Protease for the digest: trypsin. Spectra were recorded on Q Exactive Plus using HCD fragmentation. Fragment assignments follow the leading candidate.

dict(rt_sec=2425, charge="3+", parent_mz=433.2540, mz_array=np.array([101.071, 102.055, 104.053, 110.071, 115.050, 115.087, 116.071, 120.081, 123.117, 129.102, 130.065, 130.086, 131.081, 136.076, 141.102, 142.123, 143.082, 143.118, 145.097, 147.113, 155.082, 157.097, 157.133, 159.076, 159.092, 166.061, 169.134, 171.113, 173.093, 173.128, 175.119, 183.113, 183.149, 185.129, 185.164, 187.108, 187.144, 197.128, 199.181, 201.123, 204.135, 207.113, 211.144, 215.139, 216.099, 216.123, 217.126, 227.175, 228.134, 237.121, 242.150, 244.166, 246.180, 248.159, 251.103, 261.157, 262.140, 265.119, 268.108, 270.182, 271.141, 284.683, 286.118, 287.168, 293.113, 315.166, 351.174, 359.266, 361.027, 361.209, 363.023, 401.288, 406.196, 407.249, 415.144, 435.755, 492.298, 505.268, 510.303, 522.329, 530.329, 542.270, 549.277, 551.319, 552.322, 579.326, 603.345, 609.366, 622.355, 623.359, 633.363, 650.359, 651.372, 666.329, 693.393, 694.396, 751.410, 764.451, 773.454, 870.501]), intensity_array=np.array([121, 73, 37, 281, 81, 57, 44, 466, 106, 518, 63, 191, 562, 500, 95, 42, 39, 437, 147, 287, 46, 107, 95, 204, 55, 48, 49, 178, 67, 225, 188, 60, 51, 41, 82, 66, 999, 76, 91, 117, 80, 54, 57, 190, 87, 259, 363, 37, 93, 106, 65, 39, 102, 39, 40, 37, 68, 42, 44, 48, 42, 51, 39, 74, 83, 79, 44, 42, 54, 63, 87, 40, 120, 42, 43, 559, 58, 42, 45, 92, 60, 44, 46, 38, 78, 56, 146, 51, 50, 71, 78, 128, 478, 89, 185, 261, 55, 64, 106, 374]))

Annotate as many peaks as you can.
129.102	y1-H2O
130.086	y1-NH3
131.081	a2
147.113	y1
159.076	b2
216.099	b3
228.134	int. AGV
262.140	y2
270.182	int. GVL
315.166	b4
361.209	y3
435.755	y7^2
492.298	y8^2
510.303	b10-NH3^2
603.345	y4
773.454	y6
870.501	y7

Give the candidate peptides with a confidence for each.
SAGVLPGIK[GG]VDK
Chance of being right: 99%

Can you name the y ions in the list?
y1, y2, y3, y4, y6, y7 and y8.

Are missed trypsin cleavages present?
There are none.

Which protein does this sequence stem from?
Fructose-bisphosphate aldolase 6, cytosolic (FBA6, Q9SJQ9), residues 95 to 106.